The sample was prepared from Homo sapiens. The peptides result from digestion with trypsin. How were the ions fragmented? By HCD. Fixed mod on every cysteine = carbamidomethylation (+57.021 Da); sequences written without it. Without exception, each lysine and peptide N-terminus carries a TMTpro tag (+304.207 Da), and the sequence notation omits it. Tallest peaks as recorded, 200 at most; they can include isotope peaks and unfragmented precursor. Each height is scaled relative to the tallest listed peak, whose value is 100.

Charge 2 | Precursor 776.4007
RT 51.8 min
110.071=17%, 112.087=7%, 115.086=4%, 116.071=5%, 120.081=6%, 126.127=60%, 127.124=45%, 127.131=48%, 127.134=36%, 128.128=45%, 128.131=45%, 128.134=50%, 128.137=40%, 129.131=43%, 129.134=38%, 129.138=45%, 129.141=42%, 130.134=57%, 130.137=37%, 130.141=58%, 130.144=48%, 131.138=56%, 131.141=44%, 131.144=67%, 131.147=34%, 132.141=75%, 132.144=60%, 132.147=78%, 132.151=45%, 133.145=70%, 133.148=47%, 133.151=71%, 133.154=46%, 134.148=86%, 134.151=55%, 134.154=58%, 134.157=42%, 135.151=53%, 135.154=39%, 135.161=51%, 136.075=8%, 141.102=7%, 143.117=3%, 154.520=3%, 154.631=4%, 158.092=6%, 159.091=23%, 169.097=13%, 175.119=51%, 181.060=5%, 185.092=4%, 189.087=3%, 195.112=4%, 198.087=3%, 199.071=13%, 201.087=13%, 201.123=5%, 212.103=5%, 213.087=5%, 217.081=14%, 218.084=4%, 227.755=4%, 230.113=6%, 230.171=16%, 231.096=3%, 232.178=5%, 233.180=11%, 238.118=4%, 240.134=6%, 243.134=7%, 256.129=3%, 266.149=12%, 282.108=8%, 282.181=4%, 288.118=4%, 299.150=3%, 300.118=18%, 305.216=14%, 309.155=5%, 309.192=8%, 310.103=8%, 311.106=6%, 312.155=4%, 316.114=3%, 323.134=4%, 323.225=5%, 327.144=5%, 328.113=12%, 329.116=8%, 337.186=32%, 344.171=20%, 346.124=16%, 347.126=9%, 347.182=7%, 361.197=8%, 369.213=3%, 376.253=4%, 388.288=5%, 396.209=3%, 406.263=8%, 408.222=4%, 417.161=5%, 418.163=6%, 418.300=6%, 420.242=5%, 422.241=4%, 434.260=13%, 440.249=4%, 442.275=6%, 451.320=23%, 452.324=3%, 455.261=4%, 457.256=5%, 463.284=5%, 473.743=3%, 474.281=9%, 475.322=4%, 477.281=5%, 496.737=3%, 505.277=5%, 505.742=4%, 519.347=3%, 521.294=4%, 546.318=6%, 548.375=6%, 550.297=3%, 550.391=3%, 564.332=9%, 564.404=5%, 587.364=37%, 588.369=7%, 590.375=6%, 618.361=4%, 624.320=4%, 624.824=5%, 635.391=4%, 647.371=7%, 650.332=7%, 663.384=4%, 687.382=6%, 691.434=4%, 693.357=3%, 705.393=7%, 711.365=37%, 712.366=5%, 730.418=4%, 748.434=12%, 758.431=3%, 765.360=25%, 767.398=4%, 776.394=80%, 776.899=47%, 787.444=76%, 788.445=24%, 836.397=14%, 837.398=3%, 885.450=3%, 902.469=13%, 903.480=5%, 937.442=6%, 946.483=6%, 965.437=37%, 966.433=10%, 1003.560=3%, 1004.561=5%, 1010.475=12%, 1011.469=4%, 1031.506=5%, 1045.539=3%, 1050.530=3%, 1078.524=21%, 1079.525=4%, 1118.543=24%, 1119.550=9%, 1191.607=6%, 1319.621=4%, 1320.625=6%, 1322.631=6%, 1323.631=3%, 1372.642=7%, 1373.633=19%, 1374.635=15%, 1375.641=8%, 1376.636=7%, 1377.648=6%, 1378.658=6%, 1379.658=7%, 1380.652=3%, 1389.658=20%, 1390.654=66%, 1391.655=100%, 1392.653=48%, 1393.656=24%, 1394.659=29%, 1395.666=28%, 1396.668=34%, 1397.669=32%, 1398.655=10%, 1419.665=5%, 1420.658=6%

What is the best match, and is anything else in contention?
ESEDAELLWR
Confidence in the match: 0.99

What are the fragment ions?
112.09: imm. R-NH3, 126.13: tag reporter, 127.12: tag reporter, 127.13: tag reporter, 127.13: tag reporter, 128.13: tag reporter, 128.13: tag reporter, 128.13: tag reporter, 128.14: tag reporter, 129.13: tag reporter, 129.13: tag reporter, 129.14: tag reporter, 129.14: tag reporter, 130.13: tag reporter, 130.14: tag reporter, 130.14: tag reporter, 130.14: tag reporter, 131.14: tag reporter, 131.14: tag reporter, 131.14: tag reporter, 131.15: tag reporter, 132.14: tag reporter, 132.14: tag reporter, 132.15: tag reporter, 132.15: tag reporter, 133.15: tag reporter, 133.15: tag reporter, 133.15: tag reporter, 133.15: tag reporter, 134.15: tag reporter, 134.15: tag reporter, 134.15: tag reporter, 134.16: tag reporter, 135.15: tag reporter, 135.15: tag reporter, 135.16: tag reporter, 158.09: y1-NH3, 159.09: imm. W, 175.12: y1, 305.22: intact tag, 316.11: internal-EDA, 344.17: y2-NH3, 361.20: y2, 406.26: a1, 434.26: b1, 457.26: y3-NH3, 474.28: y3, 521.29: b2, 587.36: y4, 588.37: y4 13C, 650.33: b3, 765.36: b4, 767.40: prec-H2O++, 787.44: y6, 788.45: y6 13C, 836.40: b5, 837.40: b5 13C, 885.45: y7-NH3, 902.47: y7, 903.48: y7 13C, 937.44: a6, 965.44: b6, 966.43: b6 13C, 1031.51: y8, 1050.53: a7, 1078.52: b7, 1079.53: b7 13C, 1118.54: y9, 1119.55: y9 13C, 1191.61: b8

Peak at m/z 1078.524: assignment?
Assignment for m/z 1078.524: b7, i.e. the first 7 residues (ESEDAEL), charge 1+.

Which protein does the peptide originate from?
Regulator of microtubule dynamics protein 1 (RMDN1, Q96DB5), residues 111 to 120.

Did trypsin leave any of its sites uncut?
None.

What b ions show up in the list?
b1, b2, b3, b4, b5, b6, b7 and b8.